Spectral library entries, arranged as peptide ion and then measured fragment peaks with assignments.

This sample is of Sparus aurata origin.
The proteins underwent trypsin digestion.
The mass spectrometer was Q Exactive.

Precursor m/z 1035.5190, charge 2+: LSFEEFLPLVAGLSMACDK
1828.084	54
1767.966	80
1736.038	66
1593.802	77 "y15"
1464.751	97 "y14"
1325.681	52
1317.686	172 "y13"
1204.603	999 "y12"
994.469	108 "y10"
978.762	55
969.544	55
895.400	247 "y9"
824.364	224 "y8"
769.422	69
767.348	52 "y7"
753.345	54 "b6"
735.335	67 "b6-H2O"
708.320	65
654.258	163 "y6"
622.248	84
620.375	52
606.279	84 "b5"
567.225	54 "y5"
551.354	56 "PLVAGL internal"
477.233	70 "b4"
475.182	123
449.238	52 "a4"
447.485	46
442.010	45
438.271	65 "PLVAG internal"
436.186	69 "y4"
406.159	189 "FEE internal"
381.249	49 "PLVA internal"
364.148	58 "SFE internal"
346.140	64 "SFE-H2O internal"
342.980	51
330.180	86 "b3-H2O"
317.587	40
277.117	176 "FE internal"
259.933	41
259.092	124 "EE internal"
249.432	43
249.122	54 "FE-CO internal"
235.107	65 "SF internal"
224.503	41
211.144	58 "LP internal"
207.112	44 "SF-CO internal"
201.123	54 "b2"
154.648	36
153.208	38
144.323	55
Estimated confidence: 0.99